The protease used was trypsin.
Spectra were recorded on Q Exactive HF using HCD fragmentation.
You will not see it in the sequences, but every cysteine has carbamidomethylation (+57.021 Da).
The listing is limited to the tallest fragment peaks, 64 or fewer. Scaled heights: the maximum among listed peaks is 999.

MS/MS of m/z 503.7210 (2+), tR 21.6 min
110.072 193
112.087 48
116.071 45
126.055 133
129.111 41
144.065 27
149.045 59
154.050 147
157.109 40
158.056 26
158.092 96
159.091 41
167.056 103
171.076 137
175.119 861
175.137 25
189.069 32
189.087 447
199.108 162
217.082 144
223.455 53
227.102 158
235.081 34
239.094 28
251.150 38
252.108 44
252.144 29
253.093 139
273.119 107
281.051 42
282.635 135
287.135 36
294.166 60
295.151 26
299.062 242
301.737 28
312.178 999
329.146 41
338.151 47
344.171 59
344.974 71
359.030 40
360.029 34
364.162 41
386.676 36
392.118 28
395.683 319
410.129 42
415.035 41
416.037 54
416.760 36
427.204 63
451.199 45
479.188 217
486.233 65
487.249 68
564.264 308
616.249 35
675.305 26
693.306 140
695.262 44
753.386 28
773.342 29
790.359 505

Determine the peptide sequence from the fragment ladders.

Neutral precursor mass: 1005.427 Da, from m/z 503.7210 at charge 2+.

y series read C-terminus first; origin at water plus a proton (19.018):
y1 175.119: +156.101 = R
y2 312.178: +137.059 = H
y3 427.204: +115.026 = D
y4 564.264: +137.060 = H
y5 693.306: +129.042 = E
y6 790.359: +97.053 = P
Remaining mass between the last y ion and MH+: 216.08 = maybe D + T, or E + S; order not shown

b series, read from the N-terminus, beginning at a proton (1.007):
b2 217.082: +216.075 = maybe D + T, or E + S; order not shown
b 695.262: +478.180 = a gap that this step does not resolve
Whole peptide (MH+, less water) minus the last b ion: 293.16 = maybe H + R; order not shown

That gives <gap 216.075>PEHDHR; these steps do not settle the rest.

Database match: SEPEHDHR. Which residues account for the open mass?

- SE: calculated 216.075, observed 216.075
Total: 1005.426 Da calculated, 1005.427 Da from the precursor.

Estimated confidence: 99%
Peaks accounted for: {"312.178": "y2", "175.119": "y1", "790.359": "y6", "189.087": "a2", "395.683": "y6++", "564.264": "y4", "479.188": "PEHD internal", "110.072": "Imm-H", "199.108": "EP-CO internal", "227.102": "EP internal", "217.082": "b2", "693.306": "y5", "253.093": "HD internal", "282.635": "y4++", "158.092": "y1-NH3", "427.204": "y3", "294.166": "y2-H2O", "112.087": "Imm-R-NH3", "338.151": "y5-H2O++", "451.199": "y7-H2O++", "695.262": "b6", "364.162": "PEH internal", "157.109": "y1-H2O", "386.676": "y6-H2O++", "616.249": "PEHDH internal", "295.151": "y2-NH3"}